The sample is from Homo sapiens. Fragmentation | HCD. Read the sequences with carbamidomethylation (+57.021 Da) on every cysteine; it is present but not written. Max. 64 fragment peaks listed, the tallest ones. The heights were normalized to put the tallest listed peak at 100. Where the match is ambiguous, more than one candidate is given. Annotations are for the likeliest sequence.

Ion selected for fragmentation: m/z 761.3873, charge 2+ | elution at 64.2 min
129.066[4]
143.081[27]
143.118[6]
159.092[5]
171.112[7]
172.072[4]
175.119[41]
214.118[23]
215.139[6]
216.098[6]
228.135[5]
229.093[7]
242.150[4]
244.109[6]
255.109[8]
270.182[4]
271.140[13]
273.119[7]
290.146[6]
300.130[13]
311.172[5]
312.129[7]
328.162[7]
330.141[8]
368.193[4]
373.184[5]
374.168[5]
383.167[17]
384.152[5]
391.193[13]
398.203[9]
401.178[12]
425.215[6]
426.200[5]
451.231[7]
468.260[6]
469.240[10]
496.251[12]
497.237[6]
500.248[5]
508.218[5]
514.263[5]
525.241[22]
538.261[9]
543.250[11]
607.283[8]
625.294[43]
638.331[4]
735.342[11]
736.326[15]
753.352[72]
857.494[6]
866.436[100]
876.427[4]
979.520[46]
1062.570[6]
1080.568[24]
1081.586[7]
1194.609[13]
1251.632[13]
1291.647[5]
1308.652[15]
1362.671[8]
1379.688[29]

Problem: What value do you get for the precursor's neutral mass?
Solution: By the relation M = (m/z − 1.00728) × 2, M is 1520.760 Da.

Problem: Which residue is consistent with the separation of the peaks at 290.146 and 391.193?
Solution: A residue mass of 101.048, that of threonine (T), matches the observed gap of 101.047.

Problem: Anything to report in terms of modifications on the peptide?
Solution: Yes, this peptide has carbamylation on the N-terminus.

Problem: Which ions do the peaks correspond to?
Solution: 175.119 [y1 +R] | 290.146 [y2 +D] | 391.193 [y3 +T] | 538.261 [y4 +F] | 625.294 [y5 +S] | 753.352 [y6 +Q] | 866.436 [y7 +I] | 979.520 [y8 +L] | 1080.568 [y9 +T] | 1194.609 [y10 +N] | 1251.632 [y11 +G] | 1308.652 [y12 +G] | 1379.688 [y13 +A] | 143.081 [b1 +[Carbamyl]-V] | 214.118 [b2 +A] | 271.140 [b3 +G] | 328.162 [b4 +G] | 543.250 [b6 +NT] | 273.119 [y2-NH3] | 373.184 [y3-H2O] | 374.168 [y3-NH3] | 607.283 [y5-H2O] | 735.342 [y6-H2O] | 736.326 [y6-NH3] | 1362.671 [y13-NH3] | 525.241 [b6-H2O] | 638.331 [b7-H2O] | 129.066 [internal AG] | 172.072 [internal GN] | 215.139 [internal TL] | 216.098 [internal NT] | 229.093 [internal GGN] | 242.150 [internal IQ] | 300.130 [internal AGGN] | 330.141 [internal GGNT]

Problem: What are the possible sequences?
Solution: [Carbamyl]-VAGGNTLIQSFTDR (0.99)

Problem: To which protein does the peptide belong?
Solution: Actin-like protein 6A (ACTL6A, O96019), residues 350 to 363.